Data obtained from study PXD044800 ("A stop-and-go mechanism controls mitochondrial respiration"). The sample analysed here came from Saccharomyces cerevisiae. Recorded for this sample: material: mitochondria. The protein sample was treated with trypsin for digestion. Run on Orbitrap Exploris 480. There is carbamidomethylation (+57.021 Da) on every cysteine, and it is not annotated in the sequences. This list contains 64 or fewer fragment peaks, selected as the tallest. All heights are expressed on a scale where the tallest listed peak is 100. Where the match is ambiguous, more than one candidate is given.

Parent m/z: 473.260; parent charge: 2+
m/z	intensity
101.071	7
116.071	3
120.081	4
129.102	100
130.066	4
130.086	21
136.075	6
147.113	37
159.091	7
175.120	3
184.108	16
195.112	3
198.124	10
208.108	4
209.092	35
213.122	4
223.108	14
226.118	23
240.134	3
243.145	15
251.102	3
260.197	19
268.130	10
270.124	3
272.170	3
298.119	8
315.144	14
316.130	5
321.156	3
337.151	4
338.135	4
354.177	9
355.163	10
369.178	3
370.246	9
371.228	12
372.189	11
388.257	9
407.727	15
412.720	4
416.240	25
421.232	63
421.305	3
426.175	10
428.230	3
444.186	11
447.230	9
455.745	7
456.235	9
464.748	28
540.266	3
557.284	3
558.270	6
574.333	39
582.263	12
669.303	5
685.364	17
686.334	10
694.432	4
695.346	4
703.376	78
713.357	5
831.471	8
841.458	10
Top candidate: NKEWQLK (0.99)
PTMs: none; Explained intensity: 68%; Bond coverage: 6 of 6; From protein: Cytochrome c oxidase subunit 5A, mitochondrial (COX5A, P00424); Position in protein: 125-131; Peptide ends: one end was not made by the enzyme; Order not fixed by the main ion series: none
Peak assignments:
147.113: y1
260.197: y2
388.257: y3
574.333: y4
703.376: y5
831.471: y6
416.240: y6(2+)
243.145: b2
372.189: b3
558.270: b4
686.334: b5
129.102: y1-H2O
130.086: y1-NH3
370.246: y3-H2O
371.228: y3-NH3
685.364: y5-H2O
407.727: y6-NH3(2+)
226.118: b2-NH3
354.177: b3-H2O
355.163: b3-NH3
540.266: b4-H2O
669.303: b5-NH3
464.748: precursor-NH3(2+)
298.119: internal-EW-H2O
315.144: internal-WQ
316.130: internal-EW
426.175: internal-EWQ-H2O
428.230: internal-WQL
444.186: internal-EWQ
101.071: Q immonium
159.091: W immonium